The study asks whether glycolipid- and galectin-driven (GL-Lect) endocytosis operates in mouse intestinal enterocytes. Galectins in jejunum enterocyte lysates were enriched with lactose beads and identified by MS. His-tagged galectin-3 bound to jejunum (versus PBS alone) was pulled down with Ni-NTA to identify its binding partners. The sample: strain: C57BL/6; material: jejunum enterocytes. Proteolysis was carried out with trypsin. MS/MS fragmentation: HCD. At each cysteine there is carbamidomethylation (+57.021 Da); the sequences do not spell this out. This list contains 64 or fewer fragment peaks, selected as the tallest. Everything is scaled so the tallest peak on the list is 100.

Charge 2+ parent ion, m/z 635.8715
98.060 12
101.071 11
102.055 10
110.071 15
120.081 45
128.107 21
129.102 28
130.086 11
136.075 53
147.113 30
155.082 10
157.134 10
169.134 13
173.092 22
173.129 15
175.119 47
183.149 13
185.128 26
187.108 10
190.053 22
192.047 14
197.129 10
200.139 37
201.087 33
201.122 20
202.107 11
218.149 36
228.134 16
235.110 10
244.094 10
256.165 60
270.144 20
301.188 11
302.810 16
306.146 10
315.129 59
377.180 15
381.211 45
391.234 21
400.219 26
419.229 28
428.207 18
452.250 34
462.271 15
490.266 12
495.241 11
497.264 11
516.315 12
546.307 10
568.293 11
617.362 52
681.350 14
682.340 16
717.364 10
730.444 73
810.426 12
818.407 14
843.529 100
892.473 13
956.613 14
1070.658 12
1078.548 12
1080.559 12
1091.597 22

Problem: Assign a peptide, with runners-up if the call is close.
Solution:
#1 AENILLTVLER, secure, 99%

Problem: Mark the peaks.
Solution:
175.119	y1
516.315	y4
617.362	y5
730.444	y6
843.529	y7
956.613	y8
1070.658	y9
201.087	b2
315.129	b3
400.219	y3-NH3
173.092	a2
102.055	imm(E)

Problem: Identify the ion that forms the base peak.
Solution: m/z 843.529 = y7; the last 7 residues (LLTVLER), charge 1+.

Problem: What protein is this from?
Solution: Protein mab-21-like 4 (Mab21l4, Q8CEZ4), residues 44 to 54.